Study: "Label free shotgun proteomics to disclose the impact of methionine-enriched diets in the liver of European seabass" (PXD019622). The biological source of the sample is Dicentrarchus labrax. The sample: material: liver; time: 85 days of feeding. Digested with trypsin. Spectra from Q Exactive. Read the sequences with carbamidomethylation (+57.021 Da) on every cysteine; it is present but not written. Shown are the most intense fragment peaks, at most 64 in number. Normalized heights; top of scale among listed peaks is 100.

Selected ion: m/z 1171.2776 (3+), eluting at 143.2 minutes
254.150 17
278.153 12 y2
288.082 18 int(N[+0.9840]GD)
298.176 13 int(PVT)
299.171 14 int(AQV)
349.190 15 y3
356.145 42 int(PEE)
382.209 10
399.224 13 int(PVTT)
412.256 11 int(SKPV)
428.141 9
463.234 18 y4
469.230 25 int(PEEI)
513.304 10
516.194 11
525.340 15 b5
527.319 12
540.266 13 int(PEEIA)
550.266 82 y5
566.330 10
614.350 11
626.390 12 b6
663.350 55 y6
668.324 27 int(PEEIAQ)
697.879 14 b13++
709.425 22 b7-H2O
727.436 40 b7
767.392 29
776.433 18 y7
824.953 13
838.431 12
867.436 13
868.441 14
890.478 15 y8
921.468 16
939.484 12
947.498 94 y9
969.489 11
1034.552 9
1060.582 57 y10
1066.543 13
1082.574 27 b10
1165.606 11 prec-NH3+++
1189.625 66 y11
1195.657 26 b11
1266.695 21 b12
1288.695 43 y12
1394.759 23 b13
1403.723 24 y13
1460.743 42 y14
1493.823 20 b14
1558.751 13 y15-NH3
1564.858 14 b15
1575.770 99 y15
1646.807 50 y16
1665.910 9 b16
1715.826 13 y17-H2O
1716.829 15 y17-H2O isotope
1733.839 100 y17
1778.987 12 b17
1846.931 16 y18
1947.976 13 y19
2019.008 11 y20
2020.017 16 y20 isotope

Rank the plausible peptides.
LSKPVTTPEEIAQVATISAN[+0.9840]GDVEIGNIISNAMK
Certainty: 0.99

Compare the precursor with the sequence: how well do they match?
m/z calculated: 1171.2782. Resulting error: -0.5 ppm.

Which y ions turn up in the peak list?
y2, y3, y4, y5, y6, y7, y8, y9, y10, y11, y12, y13, y14, y15, y16, y17, y18, y19 and y20.

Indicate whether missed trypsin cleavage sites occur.
Count: 0.